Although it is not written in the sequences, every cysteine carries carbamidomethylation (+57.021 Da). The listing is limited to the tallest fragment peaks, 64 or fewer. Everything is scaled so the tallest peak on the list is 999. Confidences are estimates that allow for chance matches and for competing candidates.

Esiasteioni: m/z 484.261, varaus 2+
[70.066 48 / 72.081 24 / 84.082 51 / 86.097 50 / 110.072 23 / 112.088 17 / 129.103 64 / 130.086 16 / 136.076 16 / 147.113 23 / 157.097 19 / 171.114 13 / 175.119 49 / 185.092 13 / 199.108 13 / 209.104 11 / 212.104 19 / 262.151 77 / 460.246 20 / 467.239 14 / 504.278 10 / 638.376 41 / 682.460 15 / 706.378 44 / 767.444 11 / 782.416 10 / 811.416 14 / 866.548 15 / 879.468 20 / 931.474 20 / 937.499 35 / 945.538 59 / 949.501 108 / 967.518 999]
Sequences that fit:
1. KLAELESR + a sodium ion in place of a proton (+21.982 Da) (site open) [tentative]
Ions assigned:
84.082,immonium K-NH3
86.097,immonium L/I
112.088,immonium R-NH3
175.119,y1
262.151,y2
504.278,y4
706.378,b6
967.518,parent

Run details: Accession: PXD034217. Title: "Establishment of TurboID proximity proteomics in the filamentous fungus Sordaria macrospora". The sample was sourced from Sordaria macrospora. Sample conditions: material: mycelium; medium: Sordaria Westergaard's medium with 50 nM biotin and 40 mg/L arginine; time: 4 days growth; treatment: biotin boost 10 µM, 30 min; extract: biotin affinity purification (Strep-Tactin). Digestion of the proteins employed trypsin. The instrument used was Q Exactive HF. Note that fragments of known charge are reported as if singly charged.